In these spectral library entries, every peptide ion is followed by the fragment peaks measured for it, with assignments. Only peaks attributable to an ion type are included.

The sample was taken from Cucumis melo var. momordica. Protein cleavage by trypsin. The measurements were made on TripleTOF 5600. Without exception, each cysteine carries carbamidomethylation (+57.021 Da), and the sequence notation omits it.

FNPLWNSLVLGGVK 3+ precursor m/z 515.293
120.080	40	Imm-F
147.111	11	y1+
159.090	14	Imm-W
211.145	8	internal PL
234.126	9	a2+
245.090	17	b2-NH3+
262.122	38	b2+
303.202	8	y3+
327.203	9	internal VLGG
360.224	62	y4+
472.257	20	b4+
473.311	52	y5+
572.377	100	y6+
641.308	9	b5-NH3+
658.335	13	b5+
685.465	39	y7+
772.374	8	b6+
772.493	24	y8+
841.395	26	b7-H2O+
859.413	17	b7+
955.455	10	b8-NH3+
1054.605	10	y10-H2O+
1072.615	19	y10+
1264.744	8	y12-H2O+
1282.734	13	y12+
Estimated probability: 99%